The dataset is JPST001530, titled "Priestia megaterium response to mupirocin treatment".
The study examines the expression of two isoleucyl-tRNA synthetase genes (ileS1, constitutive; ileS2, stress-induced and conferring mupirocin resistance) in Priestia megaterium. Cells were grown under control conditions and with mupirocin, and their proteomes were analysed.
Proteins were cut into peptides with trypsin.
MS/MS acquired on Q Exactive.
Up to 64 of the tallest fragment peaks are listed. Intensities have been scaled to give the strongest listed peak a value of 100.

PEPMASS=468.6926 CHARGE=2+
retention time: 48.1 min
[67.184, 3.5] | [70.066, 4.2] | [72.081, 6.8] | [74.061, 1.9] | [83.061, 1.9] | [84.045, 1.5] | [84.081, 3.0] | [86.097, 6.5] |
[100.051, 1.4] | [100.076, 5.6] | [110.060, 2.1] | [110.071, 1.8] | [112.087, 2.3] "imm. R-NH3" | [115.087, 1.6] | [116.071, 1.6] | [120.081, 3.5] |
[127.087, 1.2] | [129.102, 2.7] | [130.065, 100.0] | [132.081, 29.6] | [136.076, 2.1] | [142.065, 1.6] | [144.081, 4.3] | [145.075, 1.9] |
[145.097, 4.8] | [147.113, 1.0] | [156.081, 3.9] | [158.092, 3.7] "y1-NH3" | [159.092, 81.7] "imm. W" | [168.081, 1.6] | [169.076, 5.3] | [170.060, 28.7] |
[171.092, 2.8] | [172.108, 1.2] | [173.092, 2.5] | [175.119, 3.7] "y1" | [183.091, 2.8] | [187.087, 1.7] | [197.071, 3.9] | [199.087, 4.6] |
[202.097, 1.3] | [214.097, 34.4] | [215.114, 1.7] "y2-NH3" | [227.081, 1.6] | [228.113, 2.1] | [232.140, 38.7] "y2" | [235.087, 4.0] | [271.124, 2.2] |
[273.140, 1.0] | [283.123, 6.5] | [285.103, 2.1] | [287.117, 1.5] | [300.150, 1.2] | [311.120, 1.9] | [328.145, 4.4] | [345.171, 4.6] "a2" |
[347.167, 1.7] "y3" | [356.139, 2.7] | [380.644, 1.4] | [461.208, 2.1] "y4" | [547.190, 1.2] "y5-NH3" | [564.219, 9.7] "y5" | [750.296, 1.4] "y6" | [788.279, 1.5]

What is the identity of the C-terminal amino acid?
R, arginine.

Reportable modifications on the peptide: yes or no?
No, nothing to report.

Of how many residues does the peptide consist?
It has 7 residues.

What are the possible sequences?
1. WWCNDGR 99%

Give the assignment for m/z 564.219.
mz=564.219; ion=y5; description=the last 5 residues (CNDGR), charge 1+

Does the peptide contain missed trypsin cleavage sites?
It has none.